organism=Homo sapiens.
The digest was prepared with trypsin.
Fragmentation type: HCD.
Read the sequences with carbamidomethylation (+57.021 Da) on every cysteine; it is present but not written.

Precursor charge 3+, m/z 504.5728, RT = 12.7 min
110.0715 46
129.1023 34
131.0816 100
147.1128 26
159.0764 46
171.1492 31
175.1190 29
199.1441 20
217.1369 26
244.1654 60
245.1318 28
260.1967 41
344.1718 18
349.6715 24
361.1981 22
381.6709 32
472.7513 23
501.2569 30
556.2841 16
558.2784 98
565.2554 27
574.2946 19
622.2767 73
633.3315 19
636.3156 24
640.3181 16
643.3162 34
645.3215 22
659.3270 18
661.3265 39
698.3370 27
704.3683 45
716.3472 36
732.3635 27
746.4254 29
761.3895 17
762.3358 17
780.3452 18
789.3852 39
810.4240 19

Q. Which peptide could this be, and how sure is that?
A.
- SAGRTTSAGTGGM(ox)WR, secure

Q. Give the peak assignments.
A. 175.1190 y_1 +R | 361.1981 y_2 +W | 565.2554 y_4 +GM(ox) | 622.2767 y_5 +G | 780.3452 y_7 +GT | 159.0764 b_2 +SA | 574.2946 b_6 | 661.3265 b_7 +S | 732.3635 b_8 +A | 789.3852 b_9 +G | 344.1718 y_2-NH3 | 501.2569 y_4-CH4SO | 558.2784 y_5-CH4SO | 659.3270 y_6-CH4SO | 716.3472 y_7-CH4SO | 762.3358 y_7-H2O | 381.6709 y_7-H2O^2+ | 556.2841 b_6-H2O | 643.3162 b_7-H2O | 131.0816 a_2 | 633.3315 a_7 | 704.3683 a_8 | 761.3895 a_9

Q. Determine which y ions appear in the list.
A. y1, y2, y4, y5 and y7.

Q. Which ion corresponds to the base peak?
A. The peak at m/z 131.0816 is a_2: the first 2 residues (SA), charge 1+, minus CO.